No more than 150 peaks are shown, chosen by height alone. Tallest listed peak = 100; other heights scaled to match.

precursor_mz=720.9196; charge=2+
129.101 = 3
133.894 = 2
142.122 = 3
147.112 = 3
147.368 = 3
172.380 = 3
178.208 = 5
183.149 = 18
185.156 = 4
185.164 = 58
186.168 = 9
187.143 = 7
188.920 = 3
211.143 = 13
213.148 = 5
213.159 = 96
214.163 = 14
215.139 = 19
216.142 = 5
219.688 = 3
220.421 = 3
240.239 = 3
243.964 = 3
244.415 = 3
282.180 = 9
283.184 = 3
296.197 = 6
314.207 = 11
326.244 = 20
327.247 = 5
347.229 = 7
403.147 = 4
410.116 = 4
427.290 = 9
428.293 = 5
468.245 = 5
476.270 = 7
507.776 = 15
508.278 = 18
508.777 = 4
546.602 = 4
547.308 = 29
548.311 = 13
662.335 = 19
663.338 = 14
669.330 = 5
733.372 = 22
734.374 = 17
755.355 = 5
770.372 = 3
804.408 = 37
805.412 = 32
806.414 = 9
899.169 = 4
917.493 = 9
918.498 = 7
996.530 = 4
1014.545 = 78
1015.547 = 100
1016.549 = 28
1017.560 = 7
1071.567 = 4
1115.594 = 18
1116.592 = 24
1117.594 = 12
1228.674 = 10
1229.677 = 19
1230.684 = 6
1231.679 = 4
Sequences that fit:
#1 IVITPIAAN(deam)AESIK, high
Calculated monoisotopic mass: 1439.8235 Da
Precursor error: +0.8 ppm
Explained intensity: 89%
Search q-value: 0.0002
Taxon: Flavobacterium johnsoniae
Fragment matches: y1-H2O 129.101, y1 147.112, internal-PI-CO 183.149, a2 185.164, a2 isotope 186.168, internal-IT-CO 187.143, internal-PI 211.143, b2 213.159, b2 isotope 214.163, internal-IT 215.139, internal-IT isotope 216.142, internal-PIA 282.180, internal-PIA isotope 283.184, internal-VIT-H2O 296.197, internal-VIT 314.207, b3 326.244, b3 isotope 327.247, y3 347.229, internal-N(deam)AES 403.147, b4 427.290, b4 isotope 428.293, internal-PIAAN(deam) 468.245, y4 476.270, y10(2+) 507.776, y10(2+) isotope 508.278, y10(2+) 2nd isotope 508.777, y5 547.308, y5 isotope 548.311, y6 662.335, y6 isotope 663.338, y7 733.372, y7 isotope 734.374, y8 804.408, y8 isotope 805.412, y8 2nd isotope 806.414, y9 917.493, y9 isotope 918.498, y10-H2O 996.530, y10 1014.545, y10 isotope 1015.547, y10 2nd isotope 1016.549, y10 3rd isotope 1017.560, y11 1115.594, y11 isotope 1116.592, y11 2nd isotope 1117.594, y12 1228.674

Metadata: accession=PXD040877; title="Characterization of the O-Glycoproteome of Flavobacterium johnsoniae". Biological source: Flavobacterium johnsoniae UW101. The digest was prepared with trypsin. Acquired on Orbitrap Fusion Lumos.